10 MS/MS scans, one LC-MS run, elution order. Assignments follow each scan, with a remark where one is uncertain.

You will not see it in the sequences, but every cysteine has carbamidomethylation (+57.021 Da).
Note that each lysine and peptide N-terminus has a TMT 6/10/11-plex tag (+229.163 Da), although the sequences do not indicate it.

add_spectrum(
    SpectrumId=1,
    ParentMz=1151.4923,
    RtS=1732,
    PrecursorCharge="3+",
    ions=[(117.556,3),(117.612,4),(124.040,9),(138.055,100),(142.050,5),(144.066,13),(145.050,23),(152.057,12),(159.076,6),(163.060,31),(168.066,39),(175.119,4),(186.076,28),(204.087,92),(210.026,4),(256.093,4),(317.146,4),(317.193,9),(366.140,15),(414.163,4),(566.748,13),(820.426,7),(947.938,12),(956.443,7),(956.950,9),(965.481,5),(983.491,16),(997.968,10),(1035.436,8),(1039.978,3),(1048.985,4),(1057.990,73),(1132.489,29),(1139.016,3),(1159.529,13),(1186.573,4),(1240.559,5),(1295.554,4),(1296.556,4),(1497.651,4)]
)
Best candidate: NATTYPPMCSQDAAR with an N-glycan of about 1541 Da, composition not settled (prob. 0.90)
Annotation:
  175.119 y1 +R
  317.193 y3 +AA
  1035.436 y9
  1132.489 y10 +P
  566.748 y10++
  1295.554 y11 +Y
  1497.651 y13 +TT
  138.055 HexNAc fragment oxonium
  144.066 HexNAc fragment oxonium
  168.066 HexNAc-2H2O oxonium
  186.076 HexNAc-H2O oxonium
  204.087 HexNAc oxonium
  366.140 HexHexNAc oxonium
  956.443 Y0++
  1057.990 Y1++
  1159.529 Y2++
  1240.559 Y3++
  956.950 Y0++ isotope
  1296.556 y11 isotope

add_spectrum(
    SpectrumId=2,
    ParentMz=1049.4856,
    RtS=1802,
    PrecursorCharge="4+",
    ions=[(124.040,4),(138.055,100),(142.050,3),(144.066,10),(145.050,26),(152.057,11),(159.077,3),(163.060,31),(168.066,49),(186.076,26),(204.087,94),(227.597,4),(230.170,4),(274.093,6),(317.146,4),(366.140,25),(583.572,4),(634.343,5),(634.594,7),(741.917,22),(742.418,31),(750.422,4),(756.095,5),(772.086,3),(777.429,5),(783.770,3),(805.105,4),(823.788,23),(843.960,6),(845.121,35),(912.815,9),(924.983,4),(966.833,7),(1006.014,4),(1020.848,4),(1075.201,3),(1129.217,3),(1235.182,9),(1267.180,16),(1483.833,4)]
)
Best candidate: none found

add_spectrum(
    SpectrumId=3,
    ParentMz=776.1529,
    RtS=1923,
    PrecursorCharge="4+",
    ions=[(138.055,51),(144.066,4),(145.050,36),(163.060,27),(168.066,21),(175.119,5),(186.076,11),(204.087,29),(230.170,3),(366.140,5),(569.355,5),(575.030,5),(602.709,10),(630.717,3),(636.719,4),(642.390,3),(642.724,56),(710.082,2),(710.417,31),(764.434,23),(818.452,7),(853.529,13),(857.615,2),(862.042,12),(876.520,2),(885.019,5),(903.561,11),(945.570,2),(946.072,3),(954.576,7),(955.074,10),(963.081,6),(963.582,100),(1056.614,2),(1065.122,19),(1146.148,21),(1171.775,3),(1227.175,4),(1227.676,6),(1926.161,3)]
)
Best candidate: ANHSGAVVLLKR, glycosylated (about 1379 Da of glycan, composition uncertain) (prob. 0.90)
Annotation:
  175.119 y1 +R
  857.615 y5
  1171.775 y9
  138.055 HexNAc fragment oxonium
  144.066 HexNAc fragment oxonium
  168.066 HexNAc-2H2O oxonium
  186.076 HexNAc-H2O oxonium
  204.087 HexNAc oxonium
  366.140 HexHexNAc oxonium
  575.030 Y0+++
  642.724 Y1+++
  710.417 Y2+++
  764.434 Y3+++
  818.452 Y4+++
  862.042 Y0++
  963.582 Y1++
  1065.122 Y2++
  1146.148 Y3++
  1227.175 Y4++
  1926.161 Y1
  230.170 tag ion
  1227.676 Y4++ isotope

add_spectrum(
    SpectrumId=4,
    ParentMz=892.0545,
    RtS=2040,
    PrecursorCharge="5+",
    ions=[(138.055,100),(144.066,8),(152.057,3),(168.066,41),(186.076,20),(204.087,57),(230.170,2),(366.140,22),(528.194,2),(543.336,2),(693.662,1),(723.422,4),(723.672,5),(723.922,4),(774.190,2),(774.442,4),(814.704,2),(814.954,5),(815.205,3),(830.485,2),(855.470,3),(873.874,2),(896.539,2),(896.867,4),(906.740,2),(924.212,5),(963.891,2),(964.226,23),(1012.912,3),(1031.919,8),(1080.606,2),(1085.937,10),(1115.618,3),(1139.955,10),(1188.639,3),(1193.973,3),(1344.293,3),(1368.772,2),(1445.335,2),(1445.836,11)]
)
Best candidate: unknown

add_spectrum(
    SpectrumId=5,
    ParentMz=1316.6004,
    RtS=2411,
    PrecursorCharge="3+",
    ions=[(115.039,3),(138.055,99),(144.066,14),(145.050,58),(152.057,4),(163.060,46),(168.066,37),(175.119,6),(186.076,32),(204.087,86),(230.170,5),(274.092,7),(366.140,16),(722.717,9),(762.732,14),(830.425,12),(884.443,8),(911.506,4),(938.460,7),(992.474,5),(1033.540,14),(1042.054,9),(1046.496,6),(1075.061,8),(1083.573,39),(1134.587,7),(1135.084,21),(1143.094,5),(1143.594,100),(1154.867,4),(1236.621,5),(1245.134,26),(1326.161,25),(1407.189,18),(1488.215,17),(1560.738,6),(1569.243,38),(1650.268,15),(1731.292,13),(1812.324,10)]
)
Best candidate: no reliable match

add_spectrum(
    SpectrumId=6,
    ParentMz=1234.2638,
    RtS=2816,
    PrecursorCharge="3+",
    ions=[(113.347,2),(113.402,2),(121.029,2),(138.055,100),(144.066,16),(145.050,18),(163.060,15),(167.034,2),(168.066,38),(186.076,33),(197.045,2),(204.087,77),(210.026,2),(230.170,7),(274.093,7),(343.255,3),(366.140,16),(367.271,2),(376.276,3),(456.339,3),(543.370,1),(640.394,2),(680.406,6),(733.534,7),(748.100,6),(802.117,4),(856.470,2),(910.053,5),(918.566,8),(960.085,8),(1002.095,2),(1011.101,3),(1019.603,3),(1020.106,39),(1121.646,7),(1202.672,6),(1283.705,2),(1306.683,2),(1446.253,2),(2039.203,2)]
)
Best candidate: ILSVNMTDKK with an N-glycan of about 1865 Da, composition not settled (prob. 0.90)
Annotation:
  376.276 y1 +K
  733.534 y2 +K
  367.271 y2++
  343.255 b1 +I
  456.339 b2 +L
  543.370 b3 +S
  138.055 HexNAc fragment oxonium
  144.066 HexNAc fragment oxonium
  168.066 HexNAc-2H2O oxonium
  186.076 HexNAc-H2O oxonium
  204.087 HexNAc oxonium
  366.140 HexHexNAc oxonium
  680.406 Y1+++
  748.100 Y2+++
  802.117 Y3+++
  918.566 Y0++
  1020.106 Y1++
  1121.646 Y2++
  1202.672 Y3++
  1283.705 Y4++
  2039.203 Y1
  230.170 tag ion

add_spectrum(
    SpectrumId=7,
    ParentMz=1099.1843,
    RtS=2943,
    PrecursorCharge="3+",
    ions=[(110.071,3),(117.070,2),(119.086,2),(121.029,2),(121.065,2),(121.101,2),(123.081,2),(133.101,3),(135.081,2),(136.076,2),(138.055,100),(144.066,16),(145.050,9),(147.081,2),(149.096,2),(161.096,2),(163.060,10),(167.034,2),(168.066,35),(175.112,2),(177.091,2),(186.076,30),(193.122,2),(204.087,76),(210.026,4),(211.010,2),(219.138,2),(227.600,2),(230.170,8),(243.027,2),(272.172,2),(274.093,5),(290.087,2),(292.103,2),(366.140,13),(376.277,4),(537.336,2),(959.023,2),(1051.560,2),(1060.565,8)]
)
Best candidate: no peptide assigned

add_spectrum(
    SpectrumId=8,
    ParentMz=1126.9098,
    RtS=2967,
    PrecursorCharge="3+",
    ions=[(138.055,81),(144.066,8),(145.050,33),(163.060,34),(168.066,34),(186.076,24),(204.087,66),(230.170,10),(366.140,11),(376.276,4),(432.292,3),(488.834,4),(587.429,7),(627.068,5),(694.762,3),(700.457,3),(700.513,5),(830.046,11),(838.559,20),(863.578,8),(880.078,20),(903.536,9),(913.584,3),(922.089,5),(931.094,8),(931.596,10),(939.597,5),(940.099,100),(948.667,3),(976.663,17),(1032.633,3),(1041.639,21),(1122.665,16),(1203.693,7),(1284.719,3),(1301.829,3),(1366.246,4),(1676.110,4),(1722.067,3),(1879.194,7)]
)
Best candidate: KIYIPLNK plus an N-glycan near 1703 Da; its composition is open (prob. 0.90)
Annotation:
  376.276 y1 +K
  700.457 y4 +PLN
  587.429 b1 +K
  700.513 b2 +I
  863.578 b3 +Y
  432.292 b3++
  976.663 b4 +I
  488.834 b4++
  948.667 a4
  138.055 HexNAc fragment oxonium
  144.066 HexNAc fragment oxonium
  168.066 HexNAc-2H2O oxonium
  186.076 HexNAc-H2O oxonium
  204.087 HexNAc oxonium
  366.140 HexHexNAc oxonium
  627.068 Y1+++
  694.762 Y2+++
  838.559 Y0++
  940.099 Y1++
  1041.639 Y2++
  1122.665 Y3++
  1203.693 Y4++
  1284.719 Y5++
  1676.110 Y0
  1879.194 Y1
  230.170 tag ion

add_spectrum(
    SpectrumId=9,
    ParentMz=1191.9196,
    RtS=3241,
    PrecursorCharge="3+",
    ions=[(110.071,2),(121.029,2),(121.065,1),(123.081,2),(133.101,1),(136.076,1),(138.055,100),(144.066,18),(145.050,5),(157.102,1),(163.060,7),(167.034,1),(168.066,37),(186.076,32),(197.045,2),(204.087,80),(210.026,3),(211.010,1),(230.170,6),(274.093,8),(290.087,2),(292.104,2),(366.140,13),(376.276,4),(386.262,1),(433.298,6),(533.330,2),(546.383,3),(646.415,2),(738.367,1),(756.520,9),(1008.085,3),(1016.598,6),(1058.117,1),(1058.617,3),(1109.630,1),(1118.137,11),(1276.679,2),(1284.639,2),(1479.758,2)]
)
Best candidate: GVFITNETGQPLIGK, glycosylated (about 1541 Da of glycan, composition uncertain), taking the precursor as the M+1 isotope peak (prob. 0.90)
Annotation:
  376.276 y1 +K
  433.298 y2 +G
  546.383 y3 +I
  756.520 y5 +PL
  386.262 b2 +GV
  533.330 b3 +F
  646.415 b4 +I
  1276.679 b10
  138.055 HexNAc fragment oxonium
  144.066 HexNAc fragment oxonium
  168.066 HexNAc-2H2O oxonium
  186.076 HexNAc-H2O oxonium
  204.087 HexNAc oxonium
  366.140 HexHexNAc oxonium
  1016.598 Y0++
  1118.137 Y1++
  230.170 tag ion

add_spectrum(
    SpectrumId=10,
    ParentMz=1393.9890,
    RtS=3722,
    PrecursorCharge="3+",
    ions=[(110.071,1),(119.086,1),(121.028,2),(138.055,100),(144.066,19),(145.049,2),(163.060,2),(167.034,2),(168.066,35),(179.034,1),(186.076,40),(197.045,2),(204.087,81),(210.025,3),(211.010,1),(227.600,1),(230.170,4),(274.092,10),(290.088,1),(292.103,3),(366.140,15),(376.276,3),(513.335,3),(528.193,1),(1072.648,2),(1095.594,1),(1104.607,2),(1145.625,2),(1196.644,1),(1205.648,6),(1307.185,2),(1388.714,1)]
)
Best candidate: ASGNFSQVDWFLIHK, glycosylated (about 1972 Da of glycan, composition uncertain), taking the precursor as the M+1 isotope peak (prob. 0.90)
Annotation:
  376.276 y1 +K
  513.335 y2 +H
  1072.648 y6
  138.055 HexNAc fragment oxonium
  144.066 HexNAc fragment oxonium
  168.066 HexNAc-2H2O oxonium
  186.076 HexNAc-H2O oxonium
  204.087 HexNAc oxonium
  366.140 HexHexNAc oxonium
  528.193 Hex2HexNAc oxonium
  1205.648 Y1++
  1307.185 Y2++
  110.071 immonium H
  230.170 tag ion

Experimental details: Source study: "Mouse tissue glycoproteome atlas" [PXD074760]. Organism(s): Mus musculus. Sample conditions: strain: C57BL/6N; material: small intestine; extract: glycopeptide enriched (ZIC-HILIC); sex: 5 male and 5 female mice plus pooled reference in one TMT set. Enzyme used for proteolysis: trypsin. Spectra were acquired by HCD fragmentation; the instrument was Orbitrap Exploris 240.